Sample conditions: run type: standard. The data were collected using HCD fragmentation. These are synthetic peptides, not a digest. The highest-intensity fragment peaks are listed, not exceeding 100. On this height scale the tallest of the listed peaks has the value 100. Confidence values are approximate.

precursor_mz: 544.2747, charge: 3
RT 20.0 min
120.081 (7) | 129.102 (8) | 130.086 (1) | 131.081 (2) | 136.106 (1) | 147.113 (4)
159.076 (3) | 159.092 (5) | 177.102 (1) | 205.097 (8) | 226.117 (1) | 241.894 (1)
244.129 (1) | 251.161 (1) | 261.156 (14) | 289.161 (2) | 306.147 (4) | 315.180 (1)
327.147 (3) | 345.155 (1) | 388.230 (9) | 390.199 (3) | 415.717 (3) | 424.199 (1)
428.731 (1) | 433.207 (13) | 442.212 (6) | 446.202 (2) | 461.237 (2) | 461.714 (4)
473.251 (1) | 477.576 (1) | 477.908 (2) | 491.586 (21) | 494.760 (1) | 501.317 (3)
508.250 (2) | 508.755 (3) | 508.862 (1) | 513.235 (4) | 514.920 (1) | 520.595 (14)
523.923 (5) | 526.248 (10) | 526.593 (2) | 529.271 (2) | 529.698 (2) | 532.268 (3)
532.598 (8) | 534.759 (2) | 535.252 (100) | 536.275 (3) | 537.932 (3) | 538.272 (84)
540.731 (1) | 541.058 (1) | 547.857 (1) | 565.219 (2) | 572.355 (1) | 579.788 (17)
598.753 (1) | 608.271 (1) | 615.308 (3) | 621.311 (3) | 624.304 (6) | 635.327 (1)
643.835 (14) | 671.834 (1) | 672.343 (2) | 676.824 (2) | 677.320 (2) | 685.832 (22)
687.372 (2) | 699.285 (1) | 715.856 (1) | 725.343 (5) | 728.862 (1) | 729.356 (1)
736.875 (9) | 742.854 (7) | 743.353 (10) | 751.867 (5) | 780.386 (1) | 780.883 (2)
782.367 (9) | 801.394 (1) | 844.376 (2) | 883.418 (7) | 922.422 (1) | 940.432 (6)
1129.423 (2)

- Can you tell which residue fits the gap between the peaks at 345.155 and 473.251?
  The spacing of 128.096 matches lysine (K), whose residue mass is 128.095.

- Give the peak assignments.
  147.113 -> y1 | 261.156 -> y2 | 131.081 -> y2++ | 390.199 -> y3 | 615.308 -> y5 | 801.394 -> y6 | 536.275 -> y8++ | 579.788 -> y9++ | 643.835 -> y10++ | 736.875 -> y11++ | 491.586 -> y11+++ | 780.386 -> y12++ | 520.595 -> y12+++ | 159.076 -> b2 | 345.155 -> b3 | 473.251 -> b4 | 415.717 -> b7++ | 508.755 -> b8++ | 621.311 -> b10++ | 685.832 -> b11++ | 742.854 -> b12++ | 129.102 -> y1-H2O | 130.086 -> y1-NH3 | 244.129 -> y2-NH3 | 635.327 -> y10-NH3++ | 327.147 -> b3-H2O | 676.824 -> b11-H2O++ | 677.320 -> b11-NH3++ | 538.272 -> p-H2O+++ | 159.092 -> immonium W | 743.353 -> b12++ iso1 | 780.883 -> y12++ iso1

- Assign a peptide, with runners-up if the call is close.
  * ASWKSNRWPQENK, probability 99%